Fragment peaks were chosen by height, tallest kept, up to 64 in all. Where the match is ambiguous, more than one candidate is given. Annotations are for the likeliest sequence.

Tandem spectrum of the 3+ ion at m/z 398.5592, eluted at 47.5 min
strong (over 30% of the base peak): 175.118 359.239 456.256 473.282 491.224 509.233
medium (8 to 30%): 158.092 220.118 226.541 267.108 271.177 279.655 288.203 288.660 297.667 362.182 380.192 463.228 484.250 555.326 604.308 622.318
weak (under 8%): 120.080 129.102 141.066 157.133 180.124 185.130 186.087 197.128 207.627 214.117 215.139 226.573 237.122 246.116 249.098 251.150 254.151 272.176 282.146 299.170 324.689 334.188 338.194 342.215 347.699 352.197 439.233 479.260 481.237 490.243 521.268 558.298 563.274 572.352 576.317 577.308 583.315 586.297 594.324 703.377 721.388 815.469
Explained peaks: 158.092 [y(1)-NH3] | 175.118 [y(1)] | 180.124 [y(3)++] | 186.087 [internal-NA] | 214.117 [internal-VN] | 215.139 [a(2)] | 246.116 [b(4)-H2O++] | 249.098 [internal-HE-H2O] | 251.150 [internal-LH] | 267.108 [internal-HE] | 271.177 [y(2)-NH3] | 288.203 [y(2)] | 299.170 [internal-NAI] | 342.215 [y(3)-NH3] | 352.197 [a(3)] | 359.239 [y(3)] | 362.182 [b(3)-H2O] | 380.192 [b(3)] | 456.256 [y(4)-NH3] | 473.282 [y(4)] | 479.260 [internal-HELV] | 481.237 [a(4)] | 491.224 [b(4)-H2O] | 509.233 [b(4)] | 555.326 [y(5)-NH3] | 572.352 [y(5)] | 594.324 [a(5)] | 604.308 [b(5)-H2O] | 622.318 [b(5)] | 703.377 [b(6)-H2O] | 721.388 [b(6)]
First choice: ELHELVNAIR
Probability correct: 95%
PTMs: none | Elemental formula: C52H88N16O16 | Precursor error: -0.5 ppm | Intensity explained: 75% | Protein match: YitT family protein (CBS1_09680, A0ABX5QU90) | Position in protein: 253-262 | Neutral mass: 1192.656 Da

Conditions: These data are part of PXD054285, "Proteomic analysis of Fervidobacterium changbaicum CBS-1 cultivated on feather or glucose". Sample: Fervidobacterium changbaicum. Sample conditions: strain: CBS-1; genome: CP026721. The protein sample was treated with trypsin for digestion. The mass spectrometer used for acquisition was Orbitrap Exploris 480.